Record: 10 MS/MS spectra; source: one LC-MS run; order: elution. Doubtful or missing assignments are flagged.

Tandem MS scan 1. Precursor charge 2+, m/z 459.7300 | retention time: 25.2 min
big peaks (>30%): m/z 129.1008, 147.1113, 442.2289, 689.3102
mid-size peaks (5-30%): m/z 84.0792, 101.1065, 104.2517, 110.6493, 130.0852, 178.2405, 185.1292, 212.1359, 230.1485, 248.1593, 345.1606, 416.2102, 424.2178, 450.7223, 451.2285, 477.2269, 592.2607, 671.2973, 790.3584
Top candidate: KTPN(deam)GEGSK
Match confidence: 0.98
Intensity explained: 83%
Bond coverage: 5 of 8
Order not fixed by the main ion series: G5-S8
Assignments: 147.1113 (y1), 477.2269 (y5), 592.2607 (y6), 689.3102 (y7), 345.1606 (y7++), 790.3584 (y8), 230.1485 (b2), 442.2289 (b4), 129.1008 (y1-H2O), 130.0852 (y1-NH3), 671.2973 (y7-H2O), 212.1359 (b2-H2O), 424.2178 (b4-H2O), 101.1065 (a1), 450.7223 (parent-H2O++)

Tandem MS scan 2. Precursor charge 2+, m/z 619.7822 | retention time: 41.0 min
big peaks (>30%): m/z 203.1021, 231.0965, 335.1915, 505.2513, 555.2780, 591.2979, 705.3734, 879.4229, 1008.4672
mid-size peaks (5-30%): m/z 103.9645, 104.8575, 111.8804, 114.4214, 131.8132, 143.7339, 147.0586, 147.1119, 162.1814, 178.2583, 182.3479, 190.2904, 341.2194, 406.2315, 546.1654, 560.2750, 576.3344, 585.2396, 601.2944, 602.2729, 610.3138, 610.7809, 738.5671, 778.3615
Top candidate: TEEC[+71.0371]EK[+42.0106]ASTK
Match confidence: 0.40
Assignments: 147.1119 (y1), 335.1915 (y3), 406.2315 (y4), 576.3344 (y5), 705.3734 (y6), 879.4229 (y7), 1008.4672 (y8), 231.0965 (b2), 203.1021 (a2), 610.7809 (parent-H2O++)

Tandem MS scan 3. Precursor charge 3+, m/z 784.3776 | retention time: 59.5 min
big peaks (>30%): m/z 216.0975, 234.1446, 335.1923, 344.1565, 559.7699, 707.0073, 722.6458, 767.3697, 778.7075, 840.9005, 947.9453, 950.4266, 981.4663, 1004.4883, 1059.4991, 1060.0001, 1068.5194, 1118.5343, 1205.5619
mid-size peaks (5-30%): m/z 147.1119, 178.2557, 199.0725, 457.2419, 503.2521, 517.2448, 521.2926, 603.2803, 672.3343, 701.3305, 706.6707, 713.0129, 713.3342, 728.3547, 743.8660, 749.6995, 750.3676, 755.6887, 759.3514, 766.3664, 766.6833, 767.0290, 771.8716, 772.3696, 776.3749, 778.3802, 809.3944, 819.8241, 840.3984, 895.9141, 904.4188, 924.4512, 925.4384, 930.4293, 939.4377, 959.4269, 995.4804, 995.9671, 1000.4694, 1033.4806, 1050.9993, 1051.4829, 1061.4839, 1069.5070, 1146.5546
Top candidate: SQQLSQHSHISHGSAC[+71.0371]ASVTSK
Match confidence: 0.90
Assignments: 147.1119 (y1), 234.1446 (y2), 335.1923 (y3), 521.2926 (y5), 766.3664 (y7), 924.4512 (y9), 981.4663 (y10), 1118.5343 (y11), 559.7699 (y11++), 1205.5619 (y12), 603.2803 (y12++), 728.3547 (y14++), 771.8716 (y15++), 840.3984 (y16++), 904.4188 (y17++), 947.9453 (y18++), 1004.4883 (y19++), 1068.5194 (y20++), 216.0975 (b2), 344.1565 (b3), 457.2419 (b4), 672.3343 (b6), 809.3944 (b7), 1033.4806 (b9), 517.2448 (b9++), 1146.5546 (b10), 959.4269 (b18++), 1059.4991 (b20++), 895.9141 (y17-NH3++), 939.4377 (y18-NH3++), 995.4804 (y19-H2O++), 995.9671 (y19-NH3++), 1060.0001 (y20-NH3++), 199.0725 (b2-NH3), 950.4266 (b18-H2O++), 1000.4694 (b19-NH3++), 778.3802 (parent-H2O+++), 778.7075 (parent-NH3+++), 772.3696 (y15++ iso1), 840.9005 (y16++ iso1)

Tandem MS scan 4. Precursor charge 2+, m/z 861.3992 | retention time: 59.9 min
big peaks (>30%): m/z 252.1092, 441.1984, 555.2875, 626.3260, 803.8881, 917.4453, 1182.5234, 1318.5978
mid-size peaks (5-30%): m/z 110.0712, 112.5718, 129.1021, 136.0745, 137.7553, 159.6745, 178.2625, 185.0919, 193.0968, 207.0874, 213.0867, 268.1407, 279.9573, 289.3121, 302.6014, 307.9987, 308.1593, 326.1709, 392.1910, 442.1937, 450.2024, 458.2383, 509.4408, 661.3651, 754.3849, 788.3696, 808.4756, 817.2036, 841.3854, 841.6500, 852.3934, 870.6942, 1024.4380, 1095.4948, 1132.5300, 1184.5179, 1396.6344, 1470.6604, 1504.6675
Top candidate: DPLDVSASKTEEC[+71.0371]EK
Match confidence: 0.90
Assignments: 450.2024 (y3), 1095.4948 (y9), 1182.5234 (y10), 1396.6344 (y12), 803.8881 (y14++), 213.0867 (b2), 326.1709 (b3), 441.1984 (b4), 129.1021 (y1-H2O), 308.1593 (b3-H2O), 185.0919 (a2), 852.3934 (parent-H2O++)

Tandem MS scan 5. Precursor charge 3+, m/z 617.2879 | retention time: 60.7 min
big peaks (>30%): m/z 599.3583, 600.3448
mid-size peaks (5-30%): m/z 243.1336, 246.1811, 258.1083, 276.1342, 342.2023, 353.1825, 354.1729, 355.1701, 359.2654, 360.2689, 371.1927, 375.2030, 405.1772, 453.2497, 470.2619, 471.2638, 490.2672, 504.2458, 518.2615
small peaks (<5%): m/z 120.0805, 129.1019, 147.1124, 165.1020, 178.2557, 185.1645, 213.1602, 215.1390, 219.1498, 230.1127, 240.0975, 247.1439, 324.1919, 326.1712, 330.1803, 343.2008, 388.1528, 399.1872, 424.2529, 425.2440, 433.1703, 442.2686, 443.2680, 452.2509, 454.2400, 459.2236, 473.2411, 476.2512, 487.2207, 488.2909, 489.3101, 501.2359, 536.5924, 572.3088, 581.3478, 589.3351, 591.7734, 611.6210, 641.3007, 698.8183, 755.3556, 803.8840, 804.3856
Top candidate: QDPLDVSASKTEEC[+71.0371]EK
Match confidence: 0.65
Assignments: 147.1124 (y1), 405.1772 (y6++), 591.7734 (y10++), 641.3007 (y11++), 698.8183 (y12++), 803.8840 (y14++), 755.3556 (b7), 129.1019 (y1-H2O), 433.1703 (y3-NH3), 611.6210 (parent-NH3+++), 804.3856 (y14++ iso1)

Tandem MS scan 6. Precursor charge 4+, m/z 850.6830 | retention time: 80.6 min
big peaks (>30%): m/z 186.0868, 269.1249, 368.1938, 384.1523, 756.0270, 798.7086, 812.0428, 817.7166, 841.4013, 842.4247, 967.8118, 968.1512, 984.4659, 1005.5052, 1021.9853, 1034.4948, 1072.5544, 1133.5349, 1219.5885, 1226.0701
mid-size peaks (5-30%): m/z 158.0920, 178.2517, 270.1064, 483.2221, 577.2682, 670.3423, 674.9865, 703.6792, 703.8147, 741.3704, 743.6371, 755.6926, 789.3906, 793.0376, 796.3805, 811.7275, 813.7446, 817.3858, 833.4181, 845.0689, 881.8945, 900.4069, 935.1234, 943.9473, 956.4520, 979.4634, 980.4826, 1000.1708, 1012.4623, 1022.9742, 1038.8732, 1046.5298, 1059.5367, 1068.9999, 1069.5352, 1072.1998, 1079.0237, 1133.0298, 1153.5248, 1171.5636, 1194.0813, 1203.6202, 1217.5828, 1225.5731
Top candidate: NATVIVLNHPGQISAGYSPVLDC[+71.0371]HTAHIAC[+71.0371]R
Match confidence: 0.90
Assignments: 670.3423 (y5), 741.3704 (y6), 842.4247 (y7), 1153.5248 (y9), 577.2682 (y9++), 789.3906 (y13++), 1021.9853 (y18++), 1219.5885 (y22++), 967.8118 (y26+++), 1005.5052 (y27+++), 1072.1998 (y29+++), 186.0868 (b2), 1133.5349 (y20-H2O++), 269.1249 (b3-H2O), 270.1064 (b3-NH3), 368.1938 (b4-H2O), 158.0920 (a2), 968.1512 (y26+++ iso1)

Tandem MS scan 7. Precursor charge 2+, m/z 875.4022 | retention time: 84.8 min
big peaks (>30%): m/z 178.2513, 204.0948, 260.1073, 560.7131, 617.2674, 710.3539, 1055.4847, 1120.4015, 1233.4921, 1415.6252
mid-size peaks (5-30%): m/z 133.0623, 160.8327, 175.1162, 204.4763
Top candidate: MQSDTQEANDIVTLAN
Match confidence: 0.90
Intensity explained: 50%
Bond coverage: 5 of 15
Order not fixed by the main ion series: M1-Q2, S3-D10, V12-L14
Assignments: 133.0623 (y1), 204.0948 (y2), 260.1073 (b2), 1120.4015 (b10), 1233.4921 (b11), 1415.6252 (b13-H2O)

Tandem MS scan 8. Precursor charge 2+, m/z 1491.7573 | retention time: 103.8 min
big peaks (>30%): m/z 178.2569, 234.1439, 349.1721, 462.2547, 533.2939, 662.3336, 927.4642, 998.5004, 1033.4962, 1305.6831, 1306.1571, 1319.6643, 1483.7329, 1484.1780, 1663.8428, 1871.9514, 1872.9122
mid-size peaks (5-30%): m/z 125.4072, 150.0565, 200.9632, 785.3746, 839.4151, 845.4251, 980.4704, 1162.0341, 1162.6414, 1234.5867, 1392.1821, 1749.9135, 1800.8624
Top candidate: ISGDGGLANAAAIAHPSFVSIEEIEAIDSK
Match confidence: 0.90
Intensity explained: 61%
Bond coverage: 13 of 29
Order not fixed by the main ion series: I1-D4, G5-N9, A14-H15, P16-V19, S20-I21, E22-I24, S29-K30
Assignments: 234.1439 (y2), 349.1721 (y3), 462.2547 (y4), 533.2939 (y5), 662.3336 (y6), 1033.4962 (y9), 1663.8428 (y15), 1871.9514 (y17), 1305.6831 (y26++), 785.3746 (b9), 927.4642 (b11), 998.5004 (b12), 1319.6643 (b15), 1749.9135 (b19), 980.4704 (b12-H2O)

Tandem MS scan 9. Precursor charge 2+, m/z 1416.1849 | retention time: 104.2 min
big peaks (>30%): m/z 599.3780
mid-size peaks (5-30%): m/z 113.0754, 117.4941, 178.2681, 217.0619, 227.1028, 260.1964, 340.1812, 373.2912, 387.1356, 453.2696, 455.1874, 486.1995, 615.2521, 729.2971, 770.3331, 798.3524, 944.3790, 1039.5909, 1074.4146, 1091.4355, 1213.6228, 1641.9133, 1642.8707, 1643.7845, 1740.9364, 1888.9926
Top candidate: C[+71.0371]PDVENSQFVVQSNC[+71.0371]PETIPEILK
Match confidence: 0.90
Assignments: 260.1964 (y2), 599.3780 (y5), 1039.5909 (y9), 1740.9364 (y15), 387.1356 (b3), 486.1995 (b4), 615.2521 (b5), 729.2971 (b6), 944.3790 (b8), 1091.4355 (b9), 1074.4146 (b9-NH3), 227.1028 (internal-PE), 453.2696 (internal-IPEI)

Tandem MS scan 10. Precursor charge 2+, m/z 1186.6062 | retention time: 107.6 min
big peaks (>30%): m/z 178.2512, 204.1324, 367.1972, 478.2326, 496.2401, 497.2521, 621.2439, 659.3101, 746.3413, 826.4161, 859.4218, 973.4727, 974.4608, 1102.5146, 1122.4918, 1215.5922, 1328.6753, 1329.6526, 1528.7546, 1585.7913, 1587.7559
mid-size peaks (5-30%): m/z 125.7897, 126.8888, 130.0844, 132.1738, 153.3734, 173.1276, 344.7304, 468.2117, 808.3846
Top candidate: SLGGGTGSGLGSLLLENLSYEYGK
Match confidence: 0.90
Intensity explained: 64%
Bond coverage: 11 of 23
Order not fixed by the main ion series: S1-L10, G11-L13, G23-K24
Assignments: 204.1324 (y2), 367.1972 (y3), 496.2401 (y4), 659.3101 (y5), 746.3413 (y6), 859.4218 (y7), 973.4727 (y8), 1102.5146 (y9), 1215.5922 (y10), 1328.6753 (y11), 1585.7913 (y14), 130.0844 (y1-NH3), 478.2326 (y4-H2O), 826.4161 (b11-H2O), 173.1276 (a2)

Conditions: Experimental condition: organism: Saccharomyces cerevisiae. Proteolysis: trypsin. Frag. method: HCD.